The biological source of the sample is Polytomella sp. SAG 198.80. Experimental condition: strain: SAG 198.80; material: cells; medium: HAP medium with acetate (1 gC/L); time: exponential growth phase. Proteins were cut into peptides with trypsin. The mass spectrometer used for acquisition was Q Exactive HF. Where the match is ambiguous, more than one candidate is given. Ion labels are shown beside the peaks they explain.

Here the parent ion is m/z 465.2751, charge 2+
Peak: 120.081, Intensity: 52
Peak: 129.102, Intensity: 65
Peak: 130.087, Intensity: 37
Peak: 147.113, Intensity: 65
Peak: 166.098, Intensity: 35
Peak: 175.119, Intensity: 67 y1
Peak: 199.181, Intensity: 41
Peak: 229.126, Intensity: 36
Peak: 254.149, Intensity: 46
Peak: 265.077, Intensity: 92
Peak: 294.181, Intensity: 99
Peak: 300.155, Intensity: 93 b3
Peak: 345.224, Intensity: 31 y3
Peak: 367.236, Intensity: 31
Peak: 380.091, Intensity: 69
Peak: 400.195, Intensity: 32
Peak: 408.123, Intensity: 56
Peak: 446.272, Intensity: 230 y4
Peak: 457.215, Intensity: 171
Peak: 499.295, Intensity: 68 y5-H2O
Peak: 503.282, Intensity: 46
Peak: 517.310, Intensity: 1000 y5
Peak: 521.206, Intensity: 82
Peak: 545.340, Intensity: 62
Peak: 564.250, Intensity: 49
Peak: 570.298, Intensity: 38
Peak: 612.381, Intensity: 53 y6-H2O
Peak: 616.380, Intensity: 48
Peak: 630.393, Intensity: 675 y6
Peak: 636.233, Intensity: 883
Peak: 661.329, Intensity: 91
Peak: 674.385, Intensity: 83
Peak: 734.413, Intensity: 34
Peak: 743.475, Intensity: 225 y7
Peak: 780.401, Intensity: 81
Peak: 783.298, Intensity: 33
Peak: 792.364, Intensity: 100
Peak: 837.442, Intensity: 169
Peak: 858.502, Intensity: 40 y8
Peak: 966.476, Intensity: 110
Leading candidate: ADLLATVAR, 99%
Calculated mass: 928.5342 Da | Backbone bonds with an ion: 7 of 8